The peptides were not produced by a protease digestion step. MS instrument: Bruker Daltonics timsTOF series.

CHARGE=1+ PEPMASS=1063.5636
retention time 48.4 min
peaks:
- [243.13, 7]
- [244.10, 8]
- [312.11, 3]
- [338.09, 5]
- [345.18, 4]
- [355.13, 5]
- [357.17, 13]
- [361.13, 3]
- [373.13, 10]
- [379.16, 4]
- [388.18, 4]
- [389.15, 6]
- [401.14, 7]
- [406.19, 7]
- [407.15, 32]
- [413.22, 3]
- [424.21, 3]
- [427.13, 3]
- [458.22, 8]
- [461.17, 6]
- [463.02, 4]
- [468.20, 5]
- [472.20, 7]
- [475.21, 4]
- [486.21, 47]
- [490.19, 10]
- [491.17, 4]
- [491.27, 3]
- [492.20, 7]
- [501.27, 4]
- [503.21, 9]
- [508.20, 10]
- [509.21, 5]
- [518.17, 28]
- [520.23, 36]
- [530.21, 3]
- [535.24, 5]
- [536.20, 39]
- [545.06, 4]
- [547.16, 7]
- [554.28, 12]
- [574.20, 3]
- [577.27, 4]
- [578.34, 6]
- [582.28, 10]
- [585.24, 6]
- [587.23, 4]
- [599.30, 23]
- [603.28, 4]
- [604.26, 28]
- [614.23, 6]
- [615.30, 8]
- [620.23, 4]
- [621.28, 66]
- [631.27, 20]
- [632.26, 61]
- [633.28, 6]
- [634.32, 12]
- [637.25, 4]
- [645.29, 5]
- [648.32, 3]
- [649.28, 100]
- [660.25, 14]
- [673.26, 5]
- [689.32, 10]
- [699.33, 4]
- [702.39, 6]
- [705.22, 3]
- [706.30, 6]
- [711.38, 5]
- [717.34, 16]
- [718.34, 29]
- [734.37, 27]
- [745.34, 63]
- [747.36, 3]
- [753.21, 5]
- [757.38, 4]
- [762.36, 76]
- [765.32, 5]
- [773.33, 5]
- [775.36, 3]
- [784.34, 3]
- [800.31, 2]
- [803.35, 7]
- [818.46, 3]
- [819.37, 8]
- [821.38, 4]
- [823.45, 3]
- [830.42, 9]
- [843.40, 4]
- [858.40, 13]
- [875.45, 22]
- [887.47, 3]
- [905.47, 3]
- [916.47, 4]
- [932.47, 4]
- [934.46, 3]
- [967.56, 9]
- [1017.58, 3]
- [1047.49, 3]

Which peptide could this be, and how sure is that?
IENEYIIGL, 0.99

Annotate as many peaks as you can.
b2 = 243.13; int. ENE-H2O = 355.13; b3 = 357.17; int. ENE = 373.13; int. EYI-H2O = 388.18; int. EYI = 406.19; int. NEY = 407.15; a4 = 458.22; b4-H2O = 468.20; b4 = 486.21; int. NEYI = 520.23; int. ENEY = 536.20; y5 = 578.34; a5 = 621.28; b5-H2O = 631.27; b5-NH3 = 632.26; b5 = 649.28; a6 = 734.37; b6-NH3 = 745.34; b6 = 762.36; b7 = 875.45; b8 = 932.47

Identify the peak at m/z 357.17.
Ion: b3. m/z: 357.17. Corresponds to the first 3 residues (IEN), charge 1+.

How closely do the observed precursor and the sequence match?
The calculated m/z is 1063.5670, so the error is -3.2 ppm.

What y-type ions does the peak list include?
y5.

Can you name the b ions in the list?
b2, b3, b4, b5, b6, b7 and b8.